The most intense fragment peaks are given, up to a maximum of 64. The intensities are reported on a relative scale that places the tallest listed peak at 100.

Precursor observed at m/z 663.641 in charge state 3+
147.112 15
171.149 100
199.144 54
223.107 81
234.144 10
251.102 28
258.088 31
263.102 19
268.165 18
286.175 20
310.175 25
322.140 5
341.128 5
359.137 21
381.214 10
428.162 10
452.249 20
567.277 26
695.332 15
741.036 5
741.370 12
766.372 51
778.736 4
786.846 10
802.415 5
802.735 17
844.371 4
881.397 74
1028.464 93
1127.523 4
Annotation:
147.112: y_1
310.175: y_2
381.214: y_3
452.249: y_4
567.277: y_5
695.332: y_6
766.372: y_7
881.397: y_8
1028.464: y_9
1127.523: y_10
786.846: y_14++
199.144: b_2
286.175: b_3
268.165: b_3-H2O
844.371: b_8-H2O
171.149: a_2
258.088: int PC(cam)
263.102: int FD
341.128: int PC(cam)T-H2O
359.137: int PC(cam)T
Candidate peptides:
#1 VVSMPC(cam)TSVFDAQDAAYK | high
Chemical formula: C86H133N21O29S2
Theoretical neutral mass: 1987.9019 Da
Intensity explained: 78%
Cleavages seen: 13 of 17
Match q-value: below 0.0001
Organism: Pseudomonas putida

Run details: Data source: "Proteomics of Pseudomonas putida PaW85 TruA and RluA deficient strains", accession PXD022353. Sample origin: Pseudomonas putida KT2440. Experimental condition: strain: PaW85 (KT2440 isogenic); material: whole cells; genotype: wild type; medium: M9 glucose + casamino acids; time: mid-log phase. The proteins had been digested by trypsin. These spectra were measured on LTQ Orbitrap XL.